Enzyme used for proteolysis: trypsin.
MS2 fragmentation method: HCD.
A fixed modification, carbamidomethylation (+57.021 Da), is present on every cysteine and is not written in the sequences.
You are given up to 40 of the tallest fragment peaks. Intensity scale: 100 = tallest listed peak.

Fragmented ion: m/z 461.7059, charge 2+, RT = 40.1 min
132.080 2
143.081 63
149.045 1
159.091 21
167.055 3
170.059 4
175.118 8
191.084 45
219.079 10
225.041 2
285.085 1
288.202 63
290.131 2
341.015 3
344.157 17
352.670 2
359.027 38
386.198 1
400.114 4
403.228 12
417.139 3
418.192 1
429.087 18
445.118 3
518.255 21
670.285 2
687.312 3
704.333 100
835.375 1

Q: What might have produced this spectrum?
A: SMWDDIR
Match probability: 0.99
Other possibilities: -

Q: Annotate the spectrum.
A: 175.12 y1; 288.20 y2; 403.23 y3; 518.26 y4; 704.33 y5; 352.67 y5^2; 835.38 y6; 418.19 y6^2; 219.08 b2; 386.20 y3-NH3; 687.31 y5-NH3; 344.16 y5-NH3^2; 191.08 a2; 417.14 internal-WDD; 159.09 W immonium

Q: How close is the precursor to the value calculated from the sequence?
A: The theoretical value, m/z 461.7080, yields a relative error of -4.6 ppm.

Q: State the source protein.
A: Uncharacterized protein KIAA0825 (KIAA0825, Q8IV33), residues 159 to 165.

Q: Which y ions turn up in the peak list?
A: y1, y2, y3, y4, y5 and y6.

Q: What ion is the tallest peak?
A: m/z 704.333 corresponds to y5, i.e. the last 5 residues (WDDIR), charge 1+.